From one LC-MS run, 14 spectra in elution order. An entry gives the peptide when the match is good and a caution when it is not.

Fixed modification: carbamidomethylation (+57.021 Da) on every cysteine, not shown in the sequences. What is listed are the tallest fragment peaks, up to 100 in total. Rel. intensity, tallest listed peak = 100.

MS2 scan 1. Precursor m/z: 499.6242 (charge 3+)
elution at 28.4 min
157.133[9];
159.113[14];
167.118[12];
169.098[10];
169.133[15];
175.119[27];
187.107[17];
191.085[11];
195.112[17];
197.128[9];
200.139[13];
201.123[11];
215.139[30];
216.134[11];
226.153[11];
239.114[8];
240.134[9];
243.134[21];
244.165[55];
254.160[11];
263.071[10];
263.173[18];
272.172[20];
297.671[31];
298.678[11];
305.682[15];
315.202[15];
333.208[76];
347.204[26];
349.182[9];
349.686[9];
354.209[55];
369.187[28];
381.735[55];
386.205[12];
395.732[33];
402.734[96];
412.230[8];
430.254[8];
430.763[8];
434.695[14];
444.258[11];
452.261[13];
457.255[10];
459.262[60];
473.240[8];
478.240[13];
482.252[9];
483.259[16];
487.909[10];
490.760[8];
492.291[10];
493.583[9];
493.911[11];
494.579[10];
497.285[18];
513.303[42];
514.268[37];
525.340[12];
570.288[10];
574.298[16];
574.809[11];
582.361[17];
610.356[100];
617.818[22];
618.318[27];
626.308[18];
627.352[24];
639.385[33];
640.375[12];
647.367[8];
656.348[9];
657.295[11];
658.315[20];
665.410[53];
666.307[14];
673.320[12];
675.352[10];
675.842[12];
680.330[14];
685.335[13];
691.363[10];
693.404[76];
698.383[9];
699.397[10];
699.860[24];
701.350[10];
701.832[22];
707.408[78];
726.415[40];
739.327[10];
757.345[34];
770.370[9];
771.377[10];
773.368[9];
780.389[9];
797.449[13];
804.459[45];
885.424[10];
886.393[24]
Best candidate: RPDKPVPPPPPTAK
Assignment confidence: 0.99
Competing matches: nothing close
Fragment matches: 513.303 y5, 610.356 y6, 305.682 y6^2, 707.408 y7, 354.209 y7^2, 804.459 y8, 402.734 y8^2, 254.160 b2, 369.187 b3, 497.285 b4, 297.671 b5^2, 693.404 b6, 347.204 b6^2, 395.732 b7^2, 444.258 b8^2, 200.139 y2-H2O, 201.123 y2-NH3, 665.410 a6
Further peaks fit a co-eluting peptide: VSKQEEASGGPLAPK/3 at m/z 499.93, with 187.107 b2, 244.165 y2, 315.202 b3, 525.340 y5, 582.361 y6, 639.385 y7, 701.350 b6, 726.415 y8, 797.449 y9

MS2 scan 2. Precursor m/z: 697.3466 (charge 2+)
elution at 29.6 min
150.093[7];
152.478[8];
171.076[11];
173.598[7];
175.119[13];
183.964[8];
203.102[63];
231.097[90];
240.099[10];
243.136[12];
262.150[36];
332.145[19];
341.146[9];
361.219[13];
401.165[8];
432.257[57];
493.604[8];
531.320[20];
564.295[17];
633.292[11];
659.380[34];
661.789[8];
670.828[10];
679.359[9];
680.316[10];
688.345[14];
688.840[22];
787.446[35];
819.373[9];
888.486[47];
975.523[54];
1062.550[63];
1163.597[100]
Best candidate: TETSSTQQVAVSR
Assignment confidence: 0.99
Competing matches: nothing close
Fragment matches: 175.119 y1, 262.150 y2, 361.219 y3, 432.257 y4, 531.320 y5, 659.380 y6, 787.446 y7, 888.486 y8, 975.523 y9, 1062.550 y10, 1163.597 y11, 231.097 b2, 332.145 b3, 401.165 b4-H2O, 203.102 a2, 688.345 p-H2O^2, 688.840 p-NH3^2

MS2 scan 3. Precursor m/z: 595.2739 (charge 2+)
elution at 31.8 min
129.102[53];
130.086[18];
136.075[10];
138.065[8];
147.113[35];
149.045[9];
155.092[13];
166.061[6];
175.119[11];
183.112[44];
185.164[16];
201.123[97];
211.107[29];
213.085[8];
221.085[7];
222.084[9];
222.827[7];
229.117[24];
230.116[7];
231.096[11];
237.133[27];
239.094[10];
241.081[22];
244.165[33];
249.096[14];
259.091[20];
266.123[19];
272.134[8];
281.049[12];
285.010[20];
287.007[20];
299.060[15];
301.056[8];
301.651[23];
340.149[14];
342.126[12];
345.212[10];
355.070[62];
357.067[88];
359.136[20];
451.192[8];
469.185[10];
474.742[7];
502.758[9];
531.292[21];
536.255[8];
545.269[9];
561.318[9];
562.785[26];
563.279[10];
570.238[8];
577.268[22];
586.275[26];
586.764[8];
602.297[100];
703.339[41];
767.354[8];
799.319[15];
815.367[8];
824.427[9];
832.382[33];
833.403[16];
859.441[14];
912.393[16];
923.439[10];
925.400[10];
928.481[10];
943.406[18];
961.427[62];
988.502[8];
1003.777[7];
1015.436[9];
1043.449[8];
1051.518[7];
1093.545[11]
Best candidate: EVEETPCTPK
Assignment confidence: 0.99
Competing matches: nothing close
Fragment matches: 147.113 y1, 244.165 y2, 345.212 y3, 602.297 y5, 301.651 y5^2, 703.339 y6, 832.382 y7, 961.427 y8, 229.117 b2, 1043.449 b9, 129.102 y1-H2O, 130.086 y1-NH3, 815.367 y7-NH3, 943.406 y8-H2O, 211.107 b2-H2O, 340.149 b3-H2O, 469.185 b4-H2O, 570.238 b5-H2O, 201.123 a2, 1015.436 a9, 586.275 p-H2O^2, 586.764 p-NH3^2, 213.085 int(ET-H2O), 231.096 int(ET), 241.081 int(EE-H2O), 259.091 int(EE), 359.136 int(TPC)

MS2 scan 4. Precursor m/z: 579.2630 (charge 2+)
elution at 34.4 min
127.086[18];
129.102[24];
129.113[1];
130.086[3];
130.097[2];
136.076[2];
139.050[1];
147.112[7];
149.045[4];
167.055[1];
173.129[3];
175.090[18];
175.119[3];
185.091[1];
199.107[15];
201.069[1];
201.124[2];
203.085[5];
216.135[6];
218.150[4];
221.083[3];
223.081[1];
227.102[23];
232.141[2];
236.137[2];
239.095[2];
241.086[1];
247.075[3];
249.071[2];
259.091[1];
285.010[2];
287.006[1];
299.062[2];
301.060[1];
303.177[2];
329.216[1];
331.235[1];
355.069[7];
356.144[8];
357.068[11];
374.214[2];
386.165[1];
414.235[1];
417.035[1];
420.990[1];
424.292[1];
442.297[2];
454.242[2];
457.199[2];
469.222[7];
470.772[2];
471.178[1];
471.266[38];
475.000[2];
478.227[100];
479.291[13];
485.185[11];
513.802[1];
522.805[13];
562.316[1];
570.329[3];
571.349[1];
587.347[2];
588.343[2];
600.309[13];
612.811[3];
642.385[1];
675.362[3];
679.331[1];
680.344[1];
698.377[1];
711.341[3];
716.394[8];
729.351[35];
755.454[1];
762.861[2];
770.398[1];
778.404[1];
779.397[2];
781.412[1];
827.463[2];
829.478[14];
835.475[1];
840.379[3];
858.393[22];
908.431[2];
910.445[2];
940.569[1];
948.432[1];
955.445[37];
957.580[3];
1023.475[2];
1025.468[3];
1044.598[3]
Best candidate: AMPEEEPAAGR
Assignment confidence: 0.99
Competing matches: nothing close
Fragment matches: 175.119 y1, 232.141 y2, 303.177 y3, 374.214 y4, 471.266 y5, 236.137 y5^2, 600.309 y6, 729.351 y7, 858.393 y8, 955.445 y9, 478.227 y9^2, 203.085 b2, 454.242 y5-NH3, 711.341 y7-H2O, 840.379 y8-H2O, 469.222 y9-H2O^2, 175.090 a2, 199.107 int(PE-CO), 227.102 int(PE), 259.091 int(EE), 356.144 int(PEE), 485.185 int(PEEE), 129.113 immonium R
Further peaks fit a co-eluting peptide: ISKLEQQLAK/2 at m/z 579.35, with 147.112 y1, 201.124 b2, 218.150 y2, 329.216 b3, 331.235 y3, 587.347 y5, 716.394 y6, 827.463 b7, 829.478 y7, 1044.598 y9

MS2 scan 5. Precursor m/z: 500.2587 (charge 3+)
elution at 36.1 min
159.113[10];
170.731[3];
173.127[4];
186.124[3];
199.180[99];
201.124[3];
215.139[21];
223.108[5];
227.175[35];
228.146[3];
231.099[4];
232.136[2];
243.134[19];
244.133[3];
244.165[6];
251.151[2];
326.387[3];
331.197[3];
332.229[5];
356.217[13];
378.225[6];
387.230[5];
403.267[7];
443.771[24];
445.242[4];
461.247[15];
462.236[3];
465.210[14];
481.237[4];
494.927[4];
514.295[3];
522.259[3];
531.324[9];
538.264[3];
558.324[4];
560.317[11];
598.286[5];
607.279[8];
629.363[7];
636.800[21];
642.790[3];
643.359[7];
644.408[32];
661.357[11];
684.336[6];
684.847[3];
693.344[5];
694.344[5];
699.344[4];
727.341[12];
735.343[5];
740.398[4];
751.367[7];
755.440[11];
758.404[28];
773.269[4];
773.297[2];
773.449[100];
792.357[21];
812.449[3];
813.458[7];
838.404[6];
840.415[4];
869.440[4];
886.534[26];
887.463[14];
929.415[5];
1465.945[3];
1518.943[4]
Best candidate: LLTEIHGGAGGSSSGR
Assignment confidence: 0.90
Competing matches: nothing close
Fragment matches: 232.136 y2, 607.279 y7, 735.343 y9, 792.357 y10, 929.415 y11, 465.210 y11^2, 636.800 y14^2, 693.344 y15^2, 227.175 b2, 684.336 y15-H2O^2, 199.180 a2, 481.237 int(TEIH)
Further peaks fit a co-eluting peptide: LLELQAGKK/2 at m/z 500.31, with 332.229 y3, 356.217 b3, 403.267 y4, 531.324 y5, 644.408 y6, 773.449 y7, 886.534 y8

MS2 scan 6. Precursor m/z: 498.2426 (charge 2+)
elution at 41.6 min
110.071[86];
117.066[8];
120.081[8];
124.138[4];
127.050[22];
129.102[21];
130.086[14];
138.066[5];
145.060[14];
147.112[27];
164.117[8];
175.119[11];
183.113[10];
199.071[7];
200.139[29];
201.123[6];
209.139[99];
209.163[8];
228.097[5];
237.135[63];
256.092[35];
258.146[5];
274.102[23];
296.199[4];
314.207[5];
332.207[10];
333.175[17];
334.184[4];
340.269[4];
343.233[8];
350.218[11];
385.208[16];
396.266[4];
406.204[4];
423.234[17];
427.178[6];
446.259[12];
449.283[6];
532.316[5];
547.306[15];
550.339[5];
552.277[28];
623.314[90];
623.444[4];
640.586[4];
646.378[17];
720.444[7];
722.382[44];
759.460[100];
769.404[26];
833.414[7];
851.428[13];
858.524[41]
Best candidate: GSEVAETFR
Assignment confidence: 0.99
Competing matches: nothing close
Fragment matches: 175.119 y1, 423.234 y3, 552.277 y4, 623.314 y5, 722.382 y6, 851.428 y7, 145.060 b2, 274.102 b3, 406.204 y3-NH3, 833.414 y7-H2O, 127.050 b2-H2O, 256.092 b3-H2O, 117.066 a2, 120.081 immonium F

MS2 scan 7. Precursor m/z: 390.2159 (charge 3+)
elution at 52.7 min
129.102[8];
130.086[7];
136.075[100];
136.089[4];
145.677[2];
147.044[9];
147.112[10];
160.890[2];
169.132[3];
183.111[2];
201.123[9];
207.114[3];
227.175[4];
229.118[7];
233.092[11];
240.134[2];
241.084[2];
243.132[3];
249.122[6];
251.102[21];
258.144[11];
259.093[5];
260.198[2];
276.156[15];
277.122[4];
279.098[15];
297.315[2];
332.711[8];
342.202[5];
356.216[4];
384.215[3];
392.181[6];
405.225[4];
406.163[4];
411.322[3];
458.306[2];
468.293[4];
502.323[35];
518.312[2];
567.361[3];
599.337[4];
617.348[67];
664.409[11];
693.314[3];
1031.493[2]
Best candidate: FEEVPVAHIK
Assignment confidence: 0.90
Competing matches: nothing close
Fragment matches: 147.112 y1, 260.198 y2, 468.293 y4, 567.361 y5, 664.409 y6, 332.711 y6^2, 277.122 b2, 406.163 b3, 129.102 y1-H2O, 130.086 y1-NH3, 249.122 a2, 384.215 p-H2O^3

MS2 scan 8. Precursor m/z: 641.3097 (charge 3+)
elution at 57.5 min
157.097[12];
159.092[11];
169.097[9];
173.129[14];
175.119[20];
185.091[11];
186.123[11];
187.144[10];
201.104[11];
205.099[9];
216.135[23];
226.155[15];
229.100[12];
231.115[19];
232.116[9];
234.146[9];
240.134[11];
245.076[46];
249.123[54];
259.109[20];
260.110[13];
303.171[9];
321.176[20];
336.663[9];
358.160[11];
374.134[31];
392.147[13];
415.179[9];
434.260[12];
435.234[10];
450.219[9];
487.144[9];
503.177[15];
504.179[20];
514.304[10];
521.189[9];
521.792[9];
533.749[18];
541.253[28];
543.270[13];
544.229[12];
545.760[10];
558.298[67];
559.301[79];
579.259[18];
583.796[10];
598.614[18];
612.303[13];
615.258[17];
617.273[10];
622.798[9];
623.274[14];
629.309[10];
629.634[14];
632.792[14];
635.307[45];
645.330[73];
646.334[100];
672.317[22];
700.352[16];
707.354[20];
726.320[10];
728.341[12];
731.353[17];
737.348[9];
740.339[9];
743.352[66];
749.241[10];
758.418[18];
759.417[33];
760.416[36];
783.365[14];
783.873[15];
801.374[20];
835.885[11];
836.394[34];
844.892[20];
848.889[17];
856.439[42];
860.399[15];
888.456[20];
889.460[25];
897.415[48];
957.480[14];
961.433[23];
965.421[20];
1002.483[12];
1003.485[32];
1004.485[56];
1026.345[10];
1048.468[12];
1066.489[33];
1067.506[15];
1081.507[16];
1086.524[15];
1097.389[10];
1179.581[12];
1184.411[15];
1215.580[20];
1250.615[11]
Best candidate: KPMWEALTEEKEESKS
Assignment confidence: 0.99
Competing matches: nothing close
Fragment matches: 234.146 y2, 321.176 y3, 450.219 y4, 579.259 y5, 707.354 y6, 836.394 y7, 1066.489 y9, 533.749 y9^2, 1179.581 y10, 1250.615 y11, 783.365 y13^2, 848.889 y14^2, 897.415 y15^2, 598.614 y15^3, 226.155 b2, 543.270 b4, 672.317 b5, 336.663 b5^2, 743.352 b6, 856.439 b7, 957.480 b8, 1086.524 b9, 1215.580 b10, 801.374 b13^2, 844.892 b14^2, 216.135 y2-H2O, 303.171 y3-H2O, 1048.468 y9-H2O, 726.320 b6-NH3, 728.341 b12-NH3^2, 835.885 b14-H2O^2, 635.307 p-H2O^3, 415.179 int(PMW), 615.258 int(PMWEA), 159.092 immonium W, 783.873 y13^2 13C

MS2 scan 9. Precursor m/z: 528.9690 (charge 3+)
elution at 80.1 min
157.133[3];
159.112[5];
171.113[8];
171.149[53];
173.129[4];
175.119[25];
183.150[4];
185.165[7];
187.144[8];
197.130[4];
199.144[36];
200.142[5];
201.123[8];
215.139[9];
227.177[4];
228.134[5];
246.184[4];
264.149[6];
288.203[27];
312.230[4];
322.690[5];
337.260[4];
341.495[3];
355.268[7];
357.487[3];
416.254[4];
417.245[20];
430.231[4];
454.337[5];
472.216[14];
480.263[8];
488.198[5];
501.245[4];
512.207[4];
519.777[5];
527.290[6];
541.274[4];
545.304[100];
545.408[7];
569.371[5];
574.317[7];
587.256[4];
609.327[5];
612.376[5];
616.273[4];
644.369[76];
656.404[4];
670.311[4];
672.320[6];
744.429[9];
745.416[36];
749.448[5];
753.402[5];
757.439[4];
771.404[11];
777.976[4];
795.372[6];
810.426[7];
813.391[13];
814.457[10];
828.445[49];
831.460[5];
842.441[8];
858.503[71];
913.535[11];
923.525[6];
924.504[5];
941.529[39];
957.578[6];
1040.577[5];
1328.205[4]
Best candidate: KLIVDSDGLVQELR
Assignment confidence: 0.99
Competing matches: nothing close
Fragment matches: 175.119 y1, 288.203 y2, 417.245 y3, 545.304 y4, 644.369 y5, 322.690 y5^2, 355.268 b3, 454.337 b4, 569.371 b5, 656.404 b6, 828.445 b8, 941.529 b9, 527.290 y4-H2O, 264.149 y4-H2O^2, 337.260 b3-H2O, 923.525 b9-H2O, 924.504 b9-NH3, 913.535 a9, 171.113 int(GL), 227.177 int(LI), 228.134 int(VQ)

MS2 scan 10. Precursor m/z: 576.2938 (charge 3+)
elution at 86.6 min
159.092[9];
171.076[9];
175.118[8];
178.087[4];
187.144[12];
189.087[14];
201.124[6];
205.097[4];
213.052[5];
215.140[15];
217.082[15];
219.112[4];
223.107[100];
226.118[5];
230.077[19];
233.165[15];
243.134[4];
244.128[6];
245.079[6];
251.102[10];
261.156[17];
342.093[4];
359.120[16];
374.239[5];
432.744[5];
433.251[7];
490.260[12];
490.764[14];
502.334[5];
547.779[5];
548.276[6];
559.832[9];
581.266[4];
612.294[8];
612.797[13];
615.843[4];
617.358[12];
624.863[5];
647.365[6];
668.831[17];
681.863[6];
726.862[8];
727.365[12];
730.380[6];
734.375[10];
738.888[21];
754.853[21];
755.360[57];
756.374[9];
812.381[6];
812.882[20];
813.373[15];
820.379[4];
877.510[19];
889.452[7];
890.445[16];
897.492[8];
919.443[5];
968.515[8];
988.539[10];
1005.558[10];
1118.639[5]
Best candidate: SYNDELQFLDKINK
Assignment confidence: 0.99
Competing matches: nothing close
Fragment matches: 261.156 y2, 374.239 y3, 502.334 y4, 617.358 y5, 877.510 y7, 1005.558 y8, 1118.639 y9, 559.832 y9^2, 681.863 y11^2, 738.888 y12^2, 251.102 b2, 244.128 y2-NH3, 988.539 y8-NH3, 615.843 y10-NH3^2, 730.380 y12-NH3^2, 223.107 a2, 359.120 int(NDE)

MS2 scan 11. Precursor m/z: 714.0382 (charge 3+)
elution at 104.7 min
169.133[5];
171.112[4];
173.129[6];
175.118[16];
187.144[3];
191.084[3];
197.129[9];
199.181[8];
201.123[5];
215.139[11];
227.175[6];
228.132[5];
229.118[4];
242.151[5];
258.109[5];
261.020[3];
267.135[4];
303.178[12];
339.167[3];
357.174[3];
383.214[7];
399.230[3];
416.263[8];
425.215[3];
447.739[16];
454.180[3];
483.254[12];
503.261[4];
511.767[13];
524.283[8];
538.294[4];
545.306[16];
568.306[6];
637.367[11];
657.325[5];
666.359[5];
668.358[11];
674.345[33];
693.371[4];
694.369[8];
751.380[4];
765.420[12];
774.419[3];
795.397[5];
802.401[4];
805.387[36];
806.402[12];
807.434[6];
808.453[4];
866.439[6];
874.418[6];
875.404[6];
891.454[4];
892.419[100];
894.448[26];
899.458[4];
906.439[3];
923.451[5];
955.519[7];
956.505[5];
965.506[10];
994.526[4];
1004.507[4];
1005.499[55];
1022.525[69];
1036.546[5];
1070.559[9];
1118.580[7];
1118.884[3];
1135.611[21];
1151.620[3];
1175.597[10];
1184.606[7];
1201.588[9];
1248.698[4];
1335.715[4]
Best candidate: VPAQQLQEAGILSMEELQR
Assignment confidence: 0.98
Competing matches: nothing close
Fragment matches: 175.118 y1, 303.178 y2, 416.263 y3, 545.306 y4, 674.345 y5, 805.387 y6, 892.419 y7, 1005.499 y8, 503.261 y8^2, 1118.580 y9, 1175.597 y10, 197.129 b2, 524.283 b5, 637.367 b6, 765.420 b7, 965.506 b9, 1022.525 b10, 1135.611 b11, 1248.698 b12, 1335.715 b13, 399.230 y3-NH3, 657.325 y5-NH3, 874.418 y7-H2O, 875.404 y7-NH3, 1004.507 b10-H2O, 169.133 a2, 994.526 a10, 1070.559 p^2, 171.112 int(GI), 173.129 int(LS-CO), 199.181 int(IL-CO), 201.123 int(LS), 227.175 int(IL), 242.151 int(QL), 258.109 int(QE), 425.215 int(PAQQ), 538.294 int(PAQQL), 666.359 int(PAQQLQ)

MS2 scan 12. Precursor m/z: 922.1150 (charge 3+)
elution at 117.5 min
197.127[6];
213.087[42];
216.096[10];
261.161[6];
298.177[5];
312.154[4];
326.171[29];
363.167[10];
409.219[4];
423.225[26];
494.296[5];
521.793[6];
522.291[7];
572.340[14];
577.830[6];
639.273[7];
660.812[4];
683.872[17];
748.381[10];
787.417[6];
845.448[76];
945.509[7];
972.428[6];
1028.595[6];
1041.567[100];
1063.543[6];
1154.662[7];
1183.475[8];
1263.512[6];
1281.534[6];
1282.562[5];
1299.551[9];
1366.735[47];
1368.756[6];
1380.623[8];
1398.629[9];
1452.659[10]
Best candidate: SQFFEQGSSDSVVPDLPVPTLNASSR
Assignment confidence: 0.90
Competing matches: nothing close
Fragment matches: 845.448 y8, 423.225 y8^2, 1041.567 y10, 1154.662 y11, 577.830 y11^2, 1366.735 y13, 683.872 y13^2, 1063.543 y21^2, 216.096 b2, 363.167 b3, 639.273 b5, 1299.551 b12, 1398.629 b13, 1281.534 b12-H2O, 1380.623 b13-H2O, 197.127 int(VP), 213.087 int(PD), 298.177 int(VPT), 312.154 int(VPD), 326.171 int(PDL), 522.291 int(PDLPV)

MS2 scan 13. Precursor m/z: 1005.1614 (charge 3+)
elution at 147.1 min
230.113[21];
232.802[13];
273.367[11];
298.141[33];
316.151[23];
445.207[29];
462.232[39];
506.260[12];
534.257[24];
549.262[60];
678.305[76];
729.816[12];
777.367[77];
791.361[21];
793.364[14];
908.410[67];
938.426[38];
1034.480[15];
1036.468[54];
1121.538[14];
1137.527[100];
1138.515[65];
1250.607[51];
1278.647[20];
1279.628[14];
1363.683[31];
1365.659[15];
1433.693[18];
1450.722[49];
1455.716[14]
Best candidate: DVTFAQEFINLDGISLLTQMVESGTER
Assignment confidence: 0.99
Competing matches: nothing close
Fragment matches: 462.232 y4, 549.262 y5, 678.305 y6, 777.367 y7, 908.410 y8, 1036.468 y9, 1137.527 y10, 1250.607 y11, 1363.683 y12, 1450.722 y13, 316.151 b3, 534.257 b5, 791.361 b7, 938.426 b8, 1278.647 b11, 1433.693 y13-NH3, 298.141 b3-H2O, 445.207 b4-H2O, 1034.480 b9-NH3, 506.260 a5, 230.113 int(TQ)

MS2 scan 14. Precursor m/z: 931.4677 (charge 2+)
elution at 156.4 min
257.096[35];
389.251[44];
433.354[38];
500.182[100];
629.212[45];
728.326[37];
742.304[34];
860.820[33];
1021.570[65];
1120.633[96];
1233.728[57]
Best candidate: MSCYSLIRFGTASQLK
Assignment confidence: 0.60
Competing matches: nothing close
Fragment matches: 1120.633 y10, 1233.728 y11, 629.212 b5, 742.304 b6

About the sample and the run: The origin of the sample is Cricetulus griseus. Sample conditions: strain: CHO-K1 (monoclonal antibody producing); material: cells; medium: SFM-II; treatment: 37 °C (no shift). The digestion used trypsin. The fragmentation method was HCD, and the measurements were made on Orbitrap Eclipse.